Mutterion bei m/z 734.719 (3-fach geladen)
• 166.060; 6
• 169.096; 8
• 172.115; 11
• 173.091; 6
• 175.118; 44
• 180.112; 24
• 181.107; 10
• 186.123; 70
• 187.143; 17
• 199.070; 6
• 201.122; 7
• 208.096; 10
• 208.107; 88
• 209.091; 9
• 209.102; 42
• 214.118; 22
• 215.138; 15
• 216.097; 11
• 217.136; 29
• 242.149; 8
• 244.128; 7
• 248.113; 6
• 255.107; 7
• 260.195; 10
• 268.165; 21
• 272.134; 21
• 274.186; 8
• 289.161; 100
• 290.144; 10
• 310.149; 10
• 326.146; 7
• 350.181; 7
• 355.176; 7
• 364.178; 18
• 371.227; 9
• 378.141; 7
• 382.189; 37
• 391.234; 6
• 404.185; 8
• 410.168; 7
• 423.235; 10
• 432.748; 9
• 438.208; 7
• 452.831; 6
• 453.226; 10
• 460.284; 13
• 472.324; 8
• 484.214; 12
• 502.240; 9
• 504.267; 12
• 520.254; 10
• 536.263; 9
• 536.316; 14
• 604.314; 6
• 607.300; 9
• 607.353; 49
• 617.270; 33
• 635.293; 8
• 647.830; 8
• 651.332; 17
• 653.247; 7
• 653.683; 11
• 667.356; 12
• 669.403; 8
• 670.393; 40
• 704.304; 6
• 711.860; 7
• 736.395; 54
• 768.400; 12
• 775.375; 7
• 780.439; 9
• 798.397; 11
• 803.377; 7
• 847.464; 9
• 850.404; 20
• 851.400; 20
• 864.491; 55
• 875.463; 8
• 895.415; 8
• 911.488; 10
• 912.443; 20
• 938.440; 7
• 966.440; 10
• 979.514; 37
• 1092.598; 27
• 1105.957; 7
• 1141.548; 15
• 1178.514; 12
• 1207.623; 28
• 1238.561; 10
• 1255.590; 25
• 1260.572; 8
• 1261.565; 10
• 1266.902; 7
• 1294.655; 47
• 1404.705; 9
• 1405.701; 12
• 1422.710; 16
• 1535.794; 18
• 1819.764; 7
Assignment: MIHATILQSDLDKEFSVVR
Conf.: confident, 99%
Elemental formula: C97H160N26O30S
Calculated monoisotopic mass: 2201.1514 Da
Explained intensity: 38%
Bonds covered: 14 of 18
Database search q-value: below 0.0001
Taxon: Flavobacterium johnsoniae
Stretches of unproven order: M1-H3, T5-I6, S16-V17
Explained peaks: {"175.118": "y1", "217.136": "a2", "274.186": "y2", "310.149": "int HAT", "364.178": "b3-H2O", "382.189": "b3", "423.235": "int IHAT", "432.748": "y7^2", "453.226": "b4", "460.284": "y4", "536.263": "b5-H2O", "604.314": "y10^2", "607.353": "y5", "647.830": "y11^2", "667.356": "b6", "711.860": "y12^2", "736.395": "y6", "768.400": "y13^2", "780.439": "b7", "798.397": "b14^2", "847.464": "y7-NH3", "864.491": "y7", "875.463": "y15^2", "979.514": "y8", "1092.598": "y9", "1207.623": "y10", "1294.655": "y11", "1404.705": "y12-H2O", "1405.701": "y12-NH3", "1422.710": "y12", "1535.794": "y13"}

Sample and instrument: In terms of species, the sample is from Flavobacterium johnsoniae UW101. Conditions of this sample: strain: UW101; material: soluble fraction; extract: SDS-PAGE gel bands, trypsin digest. Digest: trypsin. The data come from Orbitrap Fusion Lumos.